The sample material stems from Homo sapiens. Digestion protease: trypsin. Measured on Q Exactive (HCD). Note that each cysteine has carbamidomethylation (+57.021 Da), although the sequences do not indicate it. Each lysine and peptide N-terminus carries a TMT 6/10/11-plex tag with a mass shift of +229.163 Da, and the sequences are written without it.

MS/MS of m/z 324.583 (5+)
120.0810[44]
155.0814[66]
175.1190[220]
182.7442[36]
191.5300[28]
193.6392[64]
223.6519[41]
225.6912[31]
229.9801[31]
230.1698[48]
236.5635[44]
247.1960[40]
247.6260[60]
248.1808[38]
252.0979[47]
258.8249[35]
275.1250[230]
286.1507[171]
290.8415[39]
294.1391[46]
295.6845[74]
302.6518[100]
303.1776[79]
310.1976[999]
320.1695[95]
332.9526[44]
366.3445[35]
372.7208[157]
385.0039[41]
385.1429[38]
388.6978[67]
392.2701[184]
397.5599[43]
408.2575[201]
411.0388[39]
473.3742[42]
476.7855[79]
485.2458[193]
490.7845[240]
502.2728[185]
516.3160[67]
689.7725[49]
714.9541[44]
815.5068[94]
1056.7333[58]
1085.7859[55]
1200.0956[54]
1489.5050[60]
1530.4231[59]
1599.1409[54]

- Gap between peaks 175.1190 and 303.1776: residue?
  The match is glutamine (Q): gap 128.0586, residue mass 128.0586.

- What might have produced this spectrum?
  {"RFGGPVHHQAQR": "99%"}

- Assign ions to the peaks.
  {"imm. F": 120.0810, "y1": 175.1190, "b1(2+)": 193.6392, "tag ion": 230.1698, "y2-NH3": 286.1507, "b3(2+)": 295.6845, "y2": 303.1776, "y5(2+)": 320.1695, "b5(2+)": 372.7208, "y6(2+)": 388.6978, "y4-NH3": 485.2458, "b7(2+)": 490.7845, "y4": 502.2728, "b2-NH3": 516.3160}

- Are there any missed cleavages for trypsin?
  The chain stayed uncut after R1, which makes 1.

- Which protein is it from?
  ELAV-like protein 1 (ELAVL1, Q15717), residues 206 to 217.